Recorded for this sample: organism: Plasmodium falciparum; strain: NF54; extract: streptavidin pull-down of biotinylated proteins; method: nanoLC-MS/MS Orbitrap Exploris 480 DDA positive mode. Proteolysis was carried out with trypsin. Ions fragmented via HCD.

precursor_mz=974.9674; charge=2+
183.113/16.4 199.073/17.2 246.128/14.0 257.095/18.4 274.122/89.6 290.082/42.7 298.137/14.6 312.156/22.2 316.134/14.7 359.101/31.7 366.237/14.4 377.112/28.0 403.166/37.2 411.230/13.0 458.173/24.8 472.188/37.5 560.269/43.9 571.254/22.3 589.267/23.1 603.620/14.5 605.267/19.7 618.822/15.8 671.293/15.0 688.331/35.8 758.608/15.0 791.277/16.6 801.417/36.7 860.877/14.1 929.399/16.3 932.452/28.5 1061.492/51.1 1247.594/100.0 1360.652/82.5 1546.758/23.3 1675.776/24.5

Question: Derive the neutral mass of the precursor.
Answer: Evaluating 2 × (m/z − 1.00728) gives 1947.920 Da.

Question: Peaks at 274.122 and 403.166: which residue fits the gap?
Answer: The step is 129.044; glutamate (E) has residue mass 129.043 and matches it.

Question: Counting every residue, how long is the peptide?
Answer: The peptide is 15 residues long.

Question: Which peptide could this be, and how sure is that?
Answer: LC(cam)ESVIWEMLQSYYK
Assignment confidence: near certain

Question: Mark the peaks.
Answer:
560.27 → y4
688.33 → y5
801.42 → y6
932.45 → y7
1061.49 → y8
1247.59 → y9
1360.65 → y10
1546.76 → y12
1675.78 → y13
274.12 → b2
403.17 → b3
589.27 → b5
671.29 → y5-NH3
472.19 → b4-H2O
571.25 → b5-H2O
246.13 → a2
290.08 → int. C(cam)E
359.10 → int. C(cam)ES-H2O
377.11 → int. C(cam)ES

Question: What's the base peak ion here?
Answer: m/z 1247.594 = y9; the last 9 residues (WEMLQSYYK), charge 1+.

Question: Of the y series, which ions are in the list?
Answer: y4, y5, y6, y7, y8, y9, y10, y12 and y13.